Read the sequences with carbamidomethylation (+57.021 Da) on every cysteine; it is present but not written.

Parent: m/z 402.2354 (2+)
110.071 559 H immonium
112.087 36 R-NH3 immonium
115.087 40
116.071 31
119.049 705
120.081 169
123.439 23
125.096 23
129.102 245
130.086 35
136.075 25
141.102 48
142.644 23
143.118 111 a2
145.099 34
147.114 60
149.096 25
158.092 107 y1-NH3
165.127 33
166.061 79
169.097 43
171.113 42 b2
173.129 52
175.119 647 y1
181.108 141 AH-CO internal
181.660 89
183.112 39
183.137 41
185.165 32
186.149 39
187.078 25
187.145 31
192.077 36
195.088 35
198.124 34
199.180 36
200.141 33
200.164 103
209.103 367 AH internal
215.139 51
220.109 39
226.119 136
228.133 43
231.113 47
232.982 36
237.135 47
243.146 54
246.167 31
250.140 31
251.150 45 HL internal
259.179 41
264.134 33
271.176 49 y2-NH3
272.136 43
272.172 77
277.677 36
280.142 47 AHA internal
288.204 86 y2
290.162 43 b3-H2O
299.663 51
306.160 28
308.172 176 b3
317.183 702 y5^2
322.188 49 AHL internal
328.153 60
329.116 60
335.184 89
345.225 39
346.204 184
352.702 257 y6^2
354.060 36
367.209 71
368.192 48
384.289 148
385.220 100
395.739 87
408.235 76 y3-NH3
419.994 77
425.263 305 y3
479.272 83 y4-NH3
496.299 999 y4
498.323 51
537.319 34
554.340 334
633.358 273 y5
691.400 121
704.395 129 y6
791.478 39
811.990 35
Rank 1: VAHAHLR, confident
PTMs: none
Formula: C35H58N14O8
Precursor error: +0.1 ppm
Intensity explained: 53%
Cleavages seen: 6 of 6
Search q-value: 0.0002
Protein: 2-oxoglutarate oxidoreductase subunit KorA (korA, O53182)
Position in protein: 554-560
Residues whose order the peaks leave open: none

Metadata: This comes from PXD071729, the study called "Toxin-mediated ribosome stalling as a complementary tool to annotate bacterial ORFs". The sample originates from Mycobacterium tuberculosis H37Rv. Proteolysis was carried out with trypsin. The spectra were recorded on Orbitrap Eclipse.